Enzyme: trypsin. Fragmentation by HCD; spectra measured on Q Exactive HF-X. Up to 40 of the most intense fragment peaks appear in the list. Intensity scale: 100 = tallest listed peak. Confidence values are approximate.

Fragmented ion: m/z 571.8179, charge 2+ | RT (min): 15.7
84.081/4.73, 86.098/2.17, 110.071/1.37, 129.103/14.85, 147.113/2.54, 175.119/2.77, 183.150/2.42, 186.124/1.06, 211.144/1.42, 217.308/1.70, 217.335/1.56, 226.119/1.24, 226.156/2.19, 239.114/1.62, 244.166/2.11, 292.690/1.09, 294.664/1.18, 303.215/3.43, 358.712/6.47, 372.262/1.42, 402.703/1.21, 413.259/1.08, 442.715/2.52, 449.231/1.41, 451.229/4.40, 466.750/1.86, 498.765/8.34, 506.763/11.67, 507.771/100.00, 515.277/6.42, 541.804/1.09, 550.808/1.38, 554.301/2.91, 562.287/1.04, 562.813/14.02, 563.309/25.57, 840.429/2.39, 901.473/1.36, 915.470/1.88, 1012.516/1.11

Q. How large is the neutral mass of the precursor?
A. 1141.621 Da, which is the difference m/z − 1.00728 multiplied by 2.

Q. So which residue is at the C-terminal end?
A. Lysine [K].

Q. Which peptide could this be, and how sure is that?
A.
1. LPSEQRERK	0.99

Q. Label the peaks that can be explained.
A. immonium K-17 = 84.081, immonium L/I = 86.098, y1-18 = 129.103, y1 = 147.113, a2 = 183.150, b2 = 211.144, y2 = 303.215, y5^2 = 358.712, y7^2 = 466.750, b8^2 = 498.765, y8-17^2 = 506.763, y8^2 = 515.277, parent-18^2 = 562.813, parent-17^2 = 563.309, b7 = 840.429, y7-17 = 915.470, y8-17 = 1012.516

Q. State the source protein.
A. Serine/threonine-protein kinase A-Raf (Araf, P04627), residues 272 to 280.